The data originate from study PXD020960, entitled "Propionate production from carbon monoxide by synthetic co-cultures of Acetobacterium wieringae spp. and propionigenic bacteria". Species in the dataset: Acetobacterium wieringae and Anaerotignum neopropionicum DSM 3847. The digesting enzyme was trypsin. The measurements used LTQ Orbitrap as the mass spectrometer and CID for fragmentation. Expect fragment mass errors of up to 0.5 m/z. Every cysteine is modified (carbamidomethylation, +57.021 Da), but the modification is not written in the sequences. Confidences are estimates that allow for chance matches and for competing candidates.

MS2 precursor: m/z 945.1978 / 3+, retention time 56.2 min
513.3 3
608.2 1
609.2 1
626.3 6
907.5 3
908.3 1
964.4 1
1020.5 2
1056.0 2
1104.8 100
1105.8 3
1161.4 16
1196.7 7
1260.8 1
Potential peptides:
1. LAEQALPALIPGVLEEIKPYEDLVGR - highly likely, 90%
Modified residues: none; Theoretical neutral mass: 2832.5637 Da; Precursor mass error: +2.8 ppm; Share of listed intensity explained: 89%; Backbone bonds with an ion: 3 of 25
What each peak is: 513.3 b5 | 626.3 b6 | 1104.8 y20 2+ | 1161.4 y21 2+ | 1196.7 y22 2+